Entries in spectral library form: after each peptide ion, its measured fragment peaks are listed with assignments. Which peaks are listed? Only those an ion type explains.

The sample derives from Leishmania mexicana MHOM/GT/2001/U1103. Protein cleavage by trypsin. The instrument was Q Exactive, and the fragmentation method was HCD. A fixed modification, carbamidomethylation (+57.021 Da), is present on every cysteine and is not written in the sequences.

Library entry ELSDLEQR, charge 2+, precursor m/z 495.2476
183.114  3% (int. LS-H2O),
201.123  16% (int. LS),
203.066  14% (int. SD),
215.139  84% (a2+),
225.123  23% (b2-H2O+),
229.117  5% (int. DL),
230.114  5% (int. EQ-CO),
240.097  6% (int. EQ-H2O),
243.133  12% (b2+),
258.108  3% (int. EQ),
285.166  4% (y2-H2O+),
286.151  24% (y2-NH3+),
298.141  3% (int. LSD-H2O),
303.177  72% (y2+),
312.155  8% (b3-H2O+),
316.149  8% (int. LSD),
414.209  12% (y3-H2O+),
415.192  7% (y3-NH3+),
427.181  8% (b4-H2O+),
432.220  42% (y3+),
445.193  3% (b4+),
527.290  3% (y4-H2O+),
528.281  6% (y4-NH3+),
545.304  86% (y4+),
642.319  3% (y5-H2O+),
643.309  5% (y5-NH3+),
660.331  39% (y5+),
729.351  16% (y6-H2O+),
747.363  100% (y6+),
860.446  3% (y7+)
Estimated confidence: 99%

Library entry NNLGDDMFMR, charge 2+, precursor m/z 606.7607
201.098  9% (a2+),
212.066  34% (b2-NH3+),
229.093  48% (b2+),
247.074  2% (int. DM),
288.083  9% (int. GDD),
289.133  15% (y2-NH3+),
306.160  8% (y2+),
325.151  9% (b3-NH3+),
342.176  9% (b3+),
419.121  3% (int. GDDM),
436.202  9% (y3-NH3+),
453.229  18% (y3+),
567.244  6% (y4-NH3+),
584.268  56% (y4+),
699.294  45% (y5+),
814.324  18% (y6+),
854.319  3% (y7-NH3+),
871.342  100% (y7+),
984.423  30% (y8+),
1081.453  6% (y9-NH3+)
Estimated confidence: 99%